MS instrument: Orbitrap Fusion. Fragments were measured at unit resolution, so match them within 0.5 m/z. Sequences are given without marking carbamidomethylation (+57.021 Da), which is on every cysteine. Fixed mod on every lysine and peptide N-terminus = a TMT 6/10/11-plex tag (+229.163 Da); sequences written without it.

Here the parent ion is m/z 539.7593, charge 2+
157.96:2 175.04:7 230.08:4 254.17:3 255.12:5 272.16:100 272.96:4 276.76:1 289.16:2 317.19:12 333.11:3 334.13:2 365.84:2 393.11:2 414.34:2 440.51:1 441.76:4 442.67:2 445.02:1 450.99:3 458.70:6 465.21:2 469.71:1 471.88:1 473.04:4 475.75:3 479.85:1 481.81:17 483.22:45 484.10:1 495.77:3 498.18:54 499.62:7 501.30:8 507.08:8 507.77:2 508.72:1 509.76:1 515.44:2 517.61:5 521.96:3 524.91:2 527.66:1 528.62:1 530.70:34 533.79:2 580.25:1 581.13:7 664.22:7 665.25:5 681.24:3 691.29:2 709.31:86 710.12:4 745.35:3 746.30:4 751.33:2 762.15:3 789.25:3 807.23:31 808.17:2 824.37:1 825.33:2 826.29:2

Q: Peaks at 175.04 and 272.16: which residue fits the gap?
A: gap=97.12; residue=proline (P); residue mass=97.05

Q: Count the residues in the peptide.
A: It contains 7 residues.

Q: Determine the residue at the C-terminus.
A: Arginine (R).

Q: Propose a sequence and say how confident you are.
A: SPS[+79.9663]PEPR, 99%

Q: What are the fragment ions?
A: y2+ = 272.16 | b5-H3PO4+ = 709.31 | y4+ = 498.18 | b3-H3PO4+ = 483.22 | p-H2O++ = 530.70 | b5+ = 807.23 | b1+ = 317.19 | b3+ = 581.13 | y6-H3PO4+ = 664.22 | y1+ = 175.04 | y2-NH3+ = 255.12 | b5-H3PO4+ M+1 = 710.12 | y2-H2O+ = 254.17 | y6+ = 762.15 | b5-H2O+ = 789.25 | b5+ M+1 = 808.17 | b4-H3PO4+ = 580.25 | b3-H3PO4+ M+1 = 484.10

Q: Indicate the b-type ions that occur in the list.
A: b1, b3 and b5.

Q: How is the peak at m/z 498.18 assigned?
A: m/z 498.18 is identified as y4+, representing the last 4 residues (PEPR), charge 1+.